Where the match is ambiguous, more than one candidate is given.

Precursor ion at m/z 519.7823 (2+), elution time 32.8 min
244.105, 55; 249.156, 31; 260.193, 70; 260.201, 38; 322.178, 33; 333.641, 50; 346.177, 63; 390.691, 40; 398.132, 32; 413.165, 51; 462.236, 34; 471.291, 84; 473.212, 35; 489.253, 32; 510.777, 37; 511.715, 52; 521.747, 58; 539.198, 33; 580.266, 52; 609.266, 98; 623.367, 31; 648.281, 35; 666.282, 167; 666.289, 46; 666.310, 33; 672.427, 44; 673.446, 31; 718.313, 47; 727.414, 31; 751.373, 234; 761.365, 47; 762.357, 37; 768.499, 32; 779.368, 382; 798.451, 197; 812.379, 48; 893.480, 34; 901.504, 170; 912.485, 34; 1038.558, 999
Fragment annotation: y2 +IK = 260.193, y6 = 672.427, y9 +GGD = 901.504, b6 = 609.266, b7 +G = 666.282, b7^2 = 333.641, b8 +I = 779.368, b7-H2O = 648.281, b8-H2O = 761.365, a8 = 751.373, precursor-H2O^2 = 510.777, precursor = 1038.558
Leading candidate: HGGDIEGIIK [0.98]
Modified residues: none
Elemental formula: C45H75N13O15
Theoretical neutral mass: 1037.5506 Da
Matched intensity: 64%
Cleavages seen: 5 of 9
Measured neutral mass: 1037.550 Da
Stretches of unproven order: G2-D4, I5-E6, I9-K10

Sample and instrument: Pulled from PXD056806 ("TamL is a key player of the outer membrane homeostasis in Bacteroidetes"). This one is from Flavobacterium johnsoniae. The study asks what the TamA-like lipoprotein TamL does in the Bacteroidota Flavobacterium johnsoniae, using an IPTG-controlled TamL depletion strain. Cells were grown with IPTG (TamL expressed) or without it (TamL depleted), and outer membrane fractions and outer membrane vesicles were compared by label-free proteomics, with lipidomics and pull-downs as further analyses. Sample details: medium: CYE medium. Digestion was done with trypsin. Instrument used: timsTOF Pro.